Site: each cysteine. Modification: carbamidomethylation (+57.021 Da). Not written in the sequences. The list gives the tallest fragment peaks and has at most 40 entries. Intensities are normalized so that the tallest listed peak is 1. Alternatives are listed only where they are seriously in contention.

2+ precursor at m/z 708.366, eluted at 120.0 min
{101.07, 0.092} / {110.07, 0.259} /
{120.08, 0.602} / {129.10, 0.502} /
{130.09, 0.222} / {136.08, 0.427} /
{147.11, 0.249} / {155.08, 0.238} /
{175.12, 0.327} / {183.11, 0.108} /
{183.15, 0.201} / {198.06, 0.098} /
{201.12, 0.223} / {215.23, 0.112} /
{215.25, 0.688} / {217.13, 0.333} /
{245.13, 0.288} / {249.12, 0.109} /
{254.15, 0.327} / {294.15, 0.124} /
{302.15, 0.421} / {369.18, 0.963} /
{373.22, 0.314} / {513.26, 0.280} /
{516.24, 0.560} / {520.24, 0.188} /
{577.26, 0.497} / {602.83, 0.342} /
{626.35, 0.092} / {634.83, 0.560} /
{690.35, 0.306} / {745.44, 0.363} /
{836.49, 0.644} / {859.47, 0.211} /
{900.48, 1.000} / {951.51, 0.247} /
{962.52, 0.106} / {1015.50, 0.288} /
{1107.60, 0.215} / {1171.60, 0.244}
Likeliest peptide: FPGVDPILGPEM[Oxidation]K [favoured] / FPGVDPLLGPEM[Oxidation]K [outside chance]
These differ only by I and L, which have the same mass.
Neutral mass: 1414.717 Da
Explained peaks under the best match:
147.11 y1
294.15 y2
520.24 y4
577.26 y5
690.35 y6
900.48 y8
1015.50 y9
1171.60 y11
634.83 y12++
245.13 b2
302.15 b3
516.24 b5
129.10 y1-H2O
130.09 y1-NH3
513.26 y5-CH4SO
626.35 y6-CH4SO
836.49 y8-CH4SO
951.51 y9-CH4SO
1107.60 y11-CH4SO
602.83 y12-CH4SO++
217.13 a2
155.08 internal PG
254.15 internal PGV
369.18 internal PGVD
120.08 immonium F

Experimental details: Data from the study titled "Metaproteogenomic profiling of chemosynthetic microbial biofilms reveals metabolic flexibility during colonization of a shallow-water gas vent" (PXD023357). Sample details: organism: microbial mat metagenome (Epsilon- and Gammaproteobacteria); material: filamentous microbial biofilm; setting: shallow-water marine gas vent, about 3 m depth; extract: total protein, Laemmli buffer and urea, in-gel trypsin digest; method: label-free nanoLC-MS/MS, C18, Q Exactive HF, data-dependent acquisition. The digestion used trypsin.